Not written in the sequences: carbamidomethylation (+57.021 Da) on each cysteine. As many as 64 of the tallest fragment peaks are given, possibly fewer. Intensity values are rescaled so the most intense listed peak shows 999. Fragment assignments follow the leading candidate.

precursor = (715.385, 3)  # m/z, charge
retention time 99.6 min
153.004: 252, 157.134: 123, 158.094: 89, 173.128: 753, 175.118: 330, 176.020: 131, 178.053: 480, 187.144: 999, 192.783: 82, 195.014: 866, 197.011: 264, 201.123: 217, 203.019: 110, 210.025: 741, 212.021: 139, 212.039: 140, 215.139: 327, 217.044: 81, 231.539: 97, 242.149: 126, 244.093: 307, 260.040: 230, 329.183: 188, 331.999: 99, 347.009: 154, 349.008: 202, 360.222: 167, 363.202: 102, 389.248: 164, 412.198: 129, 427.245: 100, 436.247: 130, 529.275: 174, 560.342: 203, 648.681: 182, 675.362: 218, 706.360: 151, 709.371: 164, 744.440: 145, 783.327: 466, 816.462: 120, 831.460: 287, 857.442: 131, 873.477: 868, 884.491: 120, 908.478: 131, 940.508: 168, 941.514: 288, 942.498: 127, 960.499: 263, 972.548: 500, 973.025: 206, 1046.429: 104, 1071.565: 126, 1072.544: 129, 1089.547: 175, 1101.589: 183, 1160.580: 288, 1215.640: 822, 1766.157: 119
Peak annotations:
y3	360.22
y5	560.34
y6	675.36
y8	831.46
y9	960.50
y10	1089.55
y11	1160.58
y17++	908.48
y18+++	648.68
b2	201.12
b8++	436.25
y6-H2O++	329.18
y9-H2O	942.50
b8-H2O++	427.25
a2	173.13
precursor-H2O+++	709.37
Candidate: SIKADDKLIAEEGVDSLNVK
Confidence in the match: 99%
PTMs: none
Share of listed intensity explained: 24%
Bond coverage: 10 of 19
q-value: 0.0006
Source protein: Mitochondrial proton/calcium exchanger protein (LETM1, O95202)
Measured neutral mass: 2143.133 Da

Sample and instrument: The study's record names Homo sapiens and Mus musculus. Protease: trypsin. Acquisition instrument: Q Exactive.